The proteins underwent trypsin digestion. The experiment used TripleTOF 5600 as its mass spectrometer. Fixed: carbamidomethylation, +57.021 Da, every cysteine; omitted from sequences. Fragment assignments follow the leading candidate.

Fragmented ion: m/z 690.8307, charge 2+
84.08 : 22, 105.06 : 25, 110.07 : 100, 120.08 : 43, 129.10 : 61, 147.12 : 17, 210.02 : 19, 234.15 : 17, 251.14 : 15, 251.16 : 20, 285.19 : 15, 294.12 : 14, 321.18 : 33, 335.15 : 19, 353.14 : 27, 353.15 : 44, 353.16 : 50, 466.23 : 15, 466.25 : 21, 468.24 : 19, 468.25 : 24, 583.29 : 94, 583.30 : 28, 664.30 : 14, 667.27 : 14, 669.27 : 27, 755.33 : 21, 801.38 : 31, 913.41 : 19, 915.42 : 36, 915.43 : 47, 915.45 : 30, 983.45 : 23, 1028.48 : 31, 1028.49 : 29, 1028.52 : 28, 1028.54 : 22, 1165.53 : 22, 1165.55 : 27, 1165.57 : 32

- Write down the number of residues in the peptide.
  Its length is 12 residues.

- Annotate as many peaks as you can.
    234.15 y2 +SK
  321.18 y3 +S
  468.25 y4 +F
  801.38 y7 +FGE
  915.42 y8 +N
  1028.49 y9 +L
  1165.57 y10 +H
  583.29 y10++
  353.15 b3 +SQH
  466.23 b4 +L
  913.41 b8
  129.10 y1-H2O
  335.15 b3-H2O
  84.08 Imm-K-NH3
  110.07 Imm-H
  120.08 Imm-F

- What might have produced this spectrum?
  #1 SQHLNFGEFSSK, confident